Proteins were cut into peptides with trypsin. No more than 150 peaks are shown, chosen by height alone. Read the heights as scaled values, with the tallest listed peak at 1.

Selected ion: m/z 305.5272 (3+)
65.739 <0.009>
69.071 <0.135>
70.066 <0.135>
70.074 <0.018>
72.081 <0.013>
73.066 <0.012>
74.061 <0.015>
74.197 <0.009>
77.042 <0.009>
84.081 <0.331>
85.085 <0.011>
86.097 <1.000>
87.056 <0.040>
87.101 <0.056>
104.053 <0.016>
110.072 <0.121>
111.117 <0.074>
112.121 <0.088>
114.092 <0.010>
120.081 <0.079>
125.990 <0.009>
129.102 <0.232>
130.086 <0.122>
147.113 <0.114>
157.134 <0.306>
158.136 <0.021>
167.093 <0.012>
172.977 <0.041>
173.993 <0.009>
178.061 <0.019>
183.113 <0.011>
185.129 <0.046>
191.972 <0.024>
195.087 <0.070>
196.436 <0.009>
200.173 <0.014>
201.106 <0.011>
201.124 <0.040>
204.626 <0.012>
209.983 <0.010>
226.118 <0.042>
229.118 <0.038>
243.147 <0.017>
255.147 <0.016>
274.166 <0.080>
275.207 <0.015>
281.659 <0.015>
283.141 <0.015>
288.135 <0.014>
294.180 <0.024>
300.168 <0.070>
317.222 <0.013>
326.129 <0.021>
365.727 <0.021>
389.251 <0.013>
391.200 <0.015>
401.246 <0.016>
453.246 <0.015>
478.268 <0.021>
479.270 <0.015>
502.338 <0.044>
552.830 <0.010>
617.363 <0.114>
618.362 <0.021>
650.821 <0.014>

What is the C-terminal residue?
K (lysine).

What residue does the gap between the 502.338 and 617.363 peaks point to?
With a residue mass of 115.027, aspartate (D) matches the gap of 115.025.

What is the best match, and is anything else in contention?
IALDLNKK
Match probability: 99%
Other contenders: n/a

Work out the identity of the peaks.
74.06 -> y1²⁺, 84.08 -> imm K-NH3, 85.09 -> imm K-NH3 isotope, 86.10 -> imm L/I, 87.06 -> imm N, 87.10 -> imm L/I isotope, 129.10 -> y1-H2O, 130.09 -> y1-NH3, 147.11 -> y1, 157.13 -> a2, 158.14 -> a2 isotope, 185.13 -> b2, 201.12 -> int. LD-CO, 229.12 -> int. LD, 243.15 -> int. NK, 275.21 -> y2, 365.73 -> y6²⁺, 389.25 -> y3, 401.25 -> y7²⁺, 502.34 -> y4, 617.36 -> y5, 618.36 -> y5 isotope

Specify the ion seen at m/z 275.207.
m/z 275.207 is assigned as y2, that is, the last 2 residues (KK), charge 1+.

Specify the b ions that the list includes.
b2.